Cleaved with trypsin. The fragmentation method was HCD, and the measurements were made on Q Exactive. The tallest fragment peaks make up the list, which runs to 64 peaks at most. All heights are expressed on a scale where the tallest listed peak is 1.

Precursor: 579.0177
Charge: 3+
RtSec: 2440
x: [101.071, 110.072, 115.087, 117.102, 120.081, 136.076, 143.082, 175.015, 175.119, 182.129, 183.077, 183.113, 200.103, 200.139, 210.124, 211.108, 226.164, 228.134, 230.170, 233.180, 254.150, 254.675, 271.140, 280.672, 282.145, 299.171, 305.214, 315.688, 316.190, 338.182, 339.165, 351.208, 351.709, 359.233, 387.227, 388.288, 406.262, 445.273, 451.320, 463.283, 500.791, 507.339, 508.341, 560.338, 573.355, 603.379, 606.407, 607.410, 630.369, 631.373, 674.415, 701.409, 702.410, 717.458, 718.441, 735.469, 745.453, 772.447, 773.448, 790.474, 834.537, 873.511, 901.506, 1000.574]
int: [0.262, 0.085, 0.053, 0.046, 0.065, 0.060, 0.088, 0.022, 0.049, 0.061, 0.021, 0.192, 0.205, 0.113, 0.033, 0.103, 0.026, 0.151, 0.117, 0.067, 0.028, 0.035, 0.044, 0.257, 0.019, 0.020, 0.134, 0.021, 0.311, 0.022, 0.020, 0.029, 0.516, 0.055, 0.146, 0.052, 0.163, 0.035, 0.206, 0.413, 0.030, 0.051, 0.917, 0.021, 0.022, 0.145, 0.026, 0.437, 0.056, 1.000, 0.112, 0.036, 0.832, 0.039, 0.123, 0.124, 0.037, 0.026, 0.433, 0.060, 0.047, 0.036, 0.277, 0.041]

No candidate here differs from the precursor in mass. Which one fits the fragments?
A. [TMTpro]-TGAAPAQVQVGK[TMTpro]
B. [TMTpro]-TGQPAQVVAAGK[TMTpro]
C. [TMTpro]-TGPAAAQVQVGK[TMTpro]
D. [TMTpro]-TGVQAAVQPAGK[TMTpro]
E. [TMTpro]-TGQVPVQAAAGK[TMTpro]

C
Looking at matched b and y ions, we get 13 for A, 6 for B, 15 for C, 6 for D and 6 for E.

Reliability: 99%
Identified fragments: 101.071 (imm(Q)) | 115.087 (AA-CO internal) | 143.082 (AA internal) | 200.103 (AQ internal) | 200.139 (QV-CO internal) | 226.164 (y1++) | 228.134 (QV internal) | 254.675 (y2++) | 271.140 (AAQ internal) | 299.171 (AQV internal) | 305.214 (intact tag) | 406.262 (b1) | 445.273 (b2-H2O) | 451.320 (y1) | 463.283 (b2) | 508.341 (y2) | 560.338 (b3) | 603.379 (a4) | 607.410 (y3) | 631.373 (b4) | 674.415 (a5) | 702.410 (b5) | 717.458 (y4-H2O) | 718.441 (y4-NH3) | 735.469 (y4) | 745.453 (a6) | 773.448 (b6) | 834.537 (y5) | 873.511 (a7) | 901.506 (b7) | 1000.574 (b8)